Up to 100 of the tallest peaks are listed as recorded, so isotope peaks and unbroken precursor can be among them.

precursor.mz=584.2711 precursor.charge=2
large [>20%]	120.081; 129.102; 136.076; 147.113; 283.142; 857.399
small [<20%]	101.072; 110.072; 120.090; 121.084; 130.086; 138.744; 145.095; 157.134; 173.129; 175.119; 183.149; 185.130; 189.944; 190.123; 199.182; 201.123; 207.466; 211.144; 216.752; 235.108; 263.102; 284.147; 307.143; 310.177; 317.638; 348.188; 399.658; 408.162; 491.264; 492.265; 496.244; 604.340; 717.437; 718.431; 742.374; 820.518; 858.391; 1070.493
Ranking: {"FYDFVGEYK": "99%"}
PTMs: none | Chemical formula: C58H74N10O16 | Calculated mass: 1166.5284 Da | Bond coverage: 5 of 8 | Protein: Uncharacterized protein (H312_02927, A0A059EY99) | Precursor neutral mass: 1166.528 Da | Stretches of unproven order: F1-Y2, F4-V5, G6-E7
Annotation: 120.081 imm(F) | 121.084 imm(F) 13C | 129.102 y1-H2O | 130.086 y1-NH3 | 136.076 imm(Y) | 147.113 y1 | 235.108 internal DF-CO | 263.102 internal DF | 283.142 a2 | 284.147 a2 13C | 310.177 y2 | 408.162 b3-H2O | 496.244 y4 | 742.374 y6 | 857.399 y7

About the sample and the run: Sample species: Anncaliia algerae. Enzyme: trypsin. Instrument used: Q Exactive HF. Fragmentation used: HCD.